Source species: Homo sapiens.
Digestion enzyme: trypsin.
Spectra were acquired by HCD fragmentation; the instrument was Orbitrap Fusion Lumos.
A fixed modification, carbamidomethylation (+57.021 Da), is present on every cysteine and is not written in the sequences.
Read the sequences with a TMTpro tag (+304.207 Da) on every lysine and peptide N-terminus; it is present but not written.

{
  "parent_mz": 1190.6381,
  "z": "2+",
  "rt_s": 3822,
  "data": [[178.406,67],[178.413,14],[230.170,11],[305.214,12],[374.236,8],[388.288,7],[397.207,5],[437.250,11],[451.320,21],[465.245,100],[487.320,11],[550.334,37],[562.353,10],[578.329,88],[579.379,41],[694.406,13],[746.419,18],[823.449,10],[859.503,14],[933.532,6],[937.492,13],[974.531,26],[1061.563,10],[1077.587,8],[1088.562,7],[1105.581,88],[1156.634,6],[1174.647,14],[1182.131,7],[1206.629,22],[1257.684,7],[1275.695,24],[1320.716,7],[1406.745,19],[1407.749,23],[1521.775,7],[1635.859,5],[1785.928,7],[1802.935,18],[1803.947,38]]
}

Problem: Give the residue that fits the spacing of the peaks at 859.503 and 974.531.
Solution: Peak-to-peak difference 115.028; matches aspartate (D), residue mass 115.027.

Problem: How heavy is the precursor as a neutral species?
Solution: From (m/z − 1.00728) × 2 we get 2379.262 Da.

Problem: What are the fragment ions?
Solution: 451.320 is y1 +K | 579.379 is y2 +Q | 694.406 is y3 +D | 823.449 is y4 +E | 937.492 is y5 +N | 1105.581 is y7 +PA | 1206.629 is y8 +T | 1406.745 is y10 +SL | 1521.775 is y11 +D | 1802.935 is y14 +PAL | 465.245 is b1 +C | 578.329 is b2 +I | 746.419 is b4 +PA | 859.503 is b5 +L | 974.531 is b6 +D | 1061.563 is b7 +S | 1174.647 is b8 +L | 1275.695 is b9 +T | 562.353 is y2-NH3 | 1088.562 is y7-NH3 | 1785.928 is y14-NH3 | 1156.634 is b8-H2O | 1257.684 is b9-H2O | 437.250 is a1 | 550.334 is a2 | 1182.131 is precursor-NH3^2+ | 397.207 is int PALD | 305.214 is intact tag | 1407.749 is y10 M+1 | 1803.947 is y14 M+1

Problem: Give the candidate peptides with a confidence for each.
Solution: CIPALDSLTPANEDQK
Reliability: confident

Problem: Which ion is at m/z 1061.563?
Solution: What appears at m/z 1061.563 is b7, namely the first 7 residues (CIPALDS), charge 1+.